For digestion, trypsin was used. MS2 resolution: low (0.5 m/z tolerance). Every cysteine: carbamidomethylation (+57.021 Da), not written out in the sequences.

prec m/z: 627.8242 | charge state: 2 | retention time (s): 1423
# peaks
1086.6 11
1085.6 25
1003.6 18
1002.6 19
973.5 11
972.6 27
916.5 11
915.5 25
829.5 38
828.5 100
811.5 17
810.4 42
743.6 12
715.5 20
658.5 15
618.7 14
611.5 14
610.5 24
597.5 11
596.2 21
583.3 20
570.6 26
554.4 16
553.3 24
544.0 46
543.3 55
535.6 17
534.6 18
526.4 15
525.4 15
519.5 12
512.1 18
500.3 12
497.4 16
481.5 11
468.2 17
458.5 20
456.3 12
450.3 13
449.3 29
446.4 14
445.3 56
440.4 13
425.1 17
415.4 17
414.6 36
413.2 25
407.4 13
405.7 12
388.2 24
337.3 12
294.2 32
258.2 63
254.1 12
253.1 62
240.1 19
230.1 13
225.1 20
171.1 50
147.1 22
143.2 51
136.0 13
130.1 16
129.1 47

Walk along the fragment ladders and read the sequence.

The precursor's neutral mass is 1253.634 Da, given m/z 627.8242 and charge 2+.

Take water plus a proton (19.018) as the start and read the y series from the C-terminus:
y1 147.1: +128.1 = K/Q
y2 294.2: +147.1 = F
y3 407.4: +113.2 = L/I
y 743.6: +336.2 = residues left unassigned
y 1002.6: +259.0 = a gap, perhaps C(+57.02) + V, or K/Q + M
Remainder from the last y ion to MH+: 252.0 = a gap, perhaps D + H

b ladder (N-terminus first), start = proton (1.007):
b2 253.1: +252.1 = a gap, perhaps D + H
b3 413.2: +160.1 = C(+57.02)
b4 512.1: +98.9 = V
b5 583.3: +71.2 = A

Joining the ladders at b 583.3 and y 407.4: 264.9 = a gap, perhaps H + K/Q

What the steps support is [252.1]CVA[264.9]LF(K/Q); they leave the rest open. Each L may be isoleucine.

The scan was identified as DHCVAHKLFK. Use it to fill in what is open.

- DH: calculated 252.086, observed 252.1
- HK: calculated 265.154, observed 264.9
Total: 1253.634 Da calculated, 1253.634 Da from the precursor.

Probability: 0.99
Labelled peaks:
- 129.1: y1-H2O
- 147.1: y1
- 225.1: a2
- 253.1: b2
- 294.2: y2
- 407.4: y3
- 413.2: b3
- 512.1: b4
- 570.6: y9^2
- 583.3: b5
- 618.7: parent-H2O^2
- 743.6: y6
- 1002.6: y8